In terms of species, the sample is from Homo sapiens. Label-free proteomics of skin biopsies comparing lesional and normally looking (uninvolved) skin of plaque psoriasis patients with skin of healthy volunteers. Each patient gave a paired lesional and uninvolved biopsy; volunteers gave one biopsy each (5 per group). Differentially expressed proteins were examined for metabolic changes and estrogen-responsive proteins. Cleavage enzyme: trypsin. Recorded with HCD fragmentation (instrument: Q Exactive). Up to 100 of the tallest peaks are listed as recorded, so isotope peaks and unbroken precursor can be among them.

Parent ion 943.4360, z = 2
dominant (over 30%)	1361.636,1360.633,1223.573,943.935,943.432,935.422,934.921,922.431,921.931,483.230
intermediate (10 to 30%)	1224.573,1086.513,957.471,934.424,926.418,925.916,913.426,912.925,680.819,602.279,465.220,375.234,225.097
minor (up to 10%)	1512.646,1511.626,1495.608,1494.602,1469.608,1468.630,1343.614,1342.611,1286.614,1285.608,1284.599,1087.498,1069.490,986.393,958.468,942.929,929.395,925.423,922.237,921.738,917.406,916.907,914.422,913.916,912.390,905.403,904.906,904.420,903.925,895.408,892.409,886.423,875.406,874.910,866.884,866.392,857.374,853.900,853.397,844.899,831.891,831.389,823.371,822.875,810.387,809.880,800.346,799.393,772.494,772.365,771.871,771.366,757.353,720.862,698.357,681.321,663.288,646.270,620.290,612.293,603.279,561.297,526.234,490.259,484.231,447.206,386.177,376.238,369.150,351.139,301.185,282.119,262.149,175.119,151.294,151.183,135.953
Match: HSGSR[+0.9840]HHEASTHADISR
Assignment confidence: 90%
Other possibilities: none found
Modifications: citrullination on R5
Error: -0.0 ppm
Matched intensity: 57%
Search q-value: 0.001
From protein: Filaggrin (FLG, P20930)
Residues: 2853-2869
Protein's organism: Homo sapiens
Neutral mass: 1884.857 Da
Order not shown by the fragments: none
Marked peaks: 943.432 is precursor^2 | 943.935 is precursor^2+i | 1360.633 is y12 | 934.921 is precursor-NH3^2 | 935.422 is precursor-NH3^2+i | 1361.636 is y12+i | 1223.573 is y11 | 375.234 is y3 | 957.471 is y9 | 680.819 is y12^2 | 1086.513 is y10 | 934.424 is precursor-H2O^2 | 1224.573 is y11+i | 225.097 is b2 | 831.389 is y15^2 | 886.423 is y8 | 681.321 is y12^2+i | 698.357 is y6 | 866.392 is y16-NH3^2 | 175.119 is y1 | 874.910 is y16^2 | 831.891 is y15^2+i | 799.393 is y7 | 875.406 is y16^2+i | 561.297 is y5 | 663.288 is b6 | 823.371 is y15-NH3^2+i | 929.395 is b8 | 822.875 is y15-NH3^2 | 490.259 is y4 | 958.468 is y9+i | 262.149 is y2 | 1511.626 is b14 | 526.234 is b5 | 1343.614 is y12-NH3 | 646.270 is b6-NH3 | 1342.611 is y12-H2O | 369.150 is b4 | 800.346 is b7 | 1494.602 is b14-NH3 | 376.238 is y3+i | 1069.490 is y10-NH3 | 1495.608 is b14-NH3+i | 282.119 is b3 | 612.293 is y11^2 | 351.139 is b4-H2O